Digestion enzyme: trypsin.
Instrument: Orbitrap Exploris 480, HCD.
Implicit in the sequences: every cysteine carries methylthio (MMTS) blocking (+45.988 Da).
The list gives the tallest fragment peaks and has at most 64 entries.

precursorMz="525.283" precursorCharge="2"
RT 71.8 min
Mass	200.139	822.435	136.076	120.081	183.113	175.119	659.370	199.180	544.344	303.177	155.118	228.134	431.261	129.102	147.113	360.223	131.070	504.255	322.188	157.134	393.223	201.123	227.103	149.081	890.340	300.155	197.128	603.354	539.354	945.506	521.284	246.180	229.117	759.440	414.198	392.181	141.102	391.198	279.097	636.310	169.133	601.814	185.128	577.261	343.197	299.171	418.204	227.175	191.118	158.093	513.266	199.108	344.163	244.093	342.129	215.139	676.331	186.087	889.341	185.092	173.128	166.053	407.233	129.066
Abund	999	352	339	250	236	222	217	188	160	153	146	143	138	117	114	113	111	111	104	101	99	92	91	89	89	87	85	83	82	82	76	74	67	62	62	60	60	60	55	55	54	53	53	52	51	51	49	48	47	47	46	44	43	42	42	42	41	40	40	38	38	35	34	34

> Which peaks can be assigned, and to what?
147.113 y1, 246.180 y2, 360.223 y3, 431.261 y4, 544.344 y5, 659.370 y6, 822.435 y7, 228.134 b2, 391.198 b3, 129.102 y1-H2O, 343.197 y3-NH3, 200.139 a2, 157.134 internal-IA-CO, 158.093 internal-AN-CO, 185.128 internal-IA, 186.087 internal-AN, 201.123 internal-DI-CO, 229.117 internal-DI, 279.097 internal-YD, 299.171 internal-IAN, 300.155 internal-DIA, 392.181 internal-LYD, 414.198 internal-DIAN, 136.076 imm Y

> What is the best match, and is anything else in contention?
* NLYDIANVK [0.99]

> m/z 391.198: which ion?
The ion observed at m/z 391.198 is b3. It represents the first 3 residues (NLY), charge 1+.